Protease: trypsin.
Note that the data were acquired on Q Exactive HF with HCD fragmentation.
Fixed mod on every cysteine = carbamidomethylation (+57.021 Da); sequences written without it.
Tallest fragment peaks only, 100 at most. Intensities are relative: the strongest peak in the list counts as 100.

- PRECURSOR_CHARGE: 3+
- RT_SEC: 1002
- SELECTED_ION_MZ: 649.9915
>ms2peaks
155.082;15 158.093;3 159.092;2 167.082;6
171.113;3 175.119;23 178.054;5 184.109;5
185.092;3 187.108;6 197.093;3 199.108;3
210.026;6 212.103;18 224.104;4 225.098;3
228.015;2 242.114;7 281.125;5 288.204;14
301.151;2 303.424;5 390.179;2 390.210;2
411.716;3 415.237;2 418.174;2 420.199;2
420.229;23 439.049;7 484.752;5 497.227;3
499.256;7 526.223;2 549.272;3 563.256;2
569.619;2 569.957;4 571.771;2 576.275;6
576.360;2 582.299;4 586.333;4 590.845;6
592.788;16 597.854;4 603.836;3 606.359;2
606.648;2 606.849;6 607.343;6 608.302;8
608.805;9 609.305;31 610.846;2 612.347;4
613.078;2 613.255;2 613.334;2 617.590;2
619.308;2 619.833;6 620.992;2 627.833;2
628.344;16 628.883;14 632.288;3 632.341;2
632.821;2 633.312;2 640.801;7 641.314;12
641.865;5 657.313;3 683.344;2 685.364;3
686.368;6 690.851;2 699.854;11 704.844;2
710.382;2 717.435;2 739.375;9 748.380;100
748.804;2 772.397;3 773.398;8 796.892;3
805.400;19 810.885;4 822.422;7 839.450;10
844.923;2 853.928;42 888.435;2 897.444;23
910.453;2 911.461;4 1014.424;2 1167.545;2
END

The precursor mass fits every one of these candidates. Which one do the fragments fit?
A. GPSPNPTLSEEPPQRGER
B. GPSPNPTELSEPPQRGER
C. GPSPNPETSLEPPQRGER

Best fit: A
Counting the matched b and y ions gives 13 for A, 11 for B and 11 for C.

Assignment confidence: very strong
Annotated peaks: b2+ (155.082); y1-NH3+ (158.093); internal PS-H2O (167.082); internal PT-CO (171.113); y1+ (175.119); internal PN-CO (184.109); internal PS (185.092); internal PT (199.108); internal PN (212.103); b3-H2O+ (224.104); b3+ (242.114); y7-NH3++ (411.716); y7++ (420.229); y8++ (484.752); y9++ (549.272); y15+++ (569.619); y15+++ iso1 (569.957); y10++ (592.788); internal PTLSEE (657.313); y12-H2O++ (690.851); y12++ (699.854); y13-H2O++ (739.375); y13++ (748.380); y14-NH3++ (796.892); y14++ (805.400); y7-NH3+ (822.422); y7+ (839.450); y15-H2O++ (844.923); y15++ (853.928); y16-H2O++ (888.435); y16++ (897.444); y10-NH3+ (1167.545)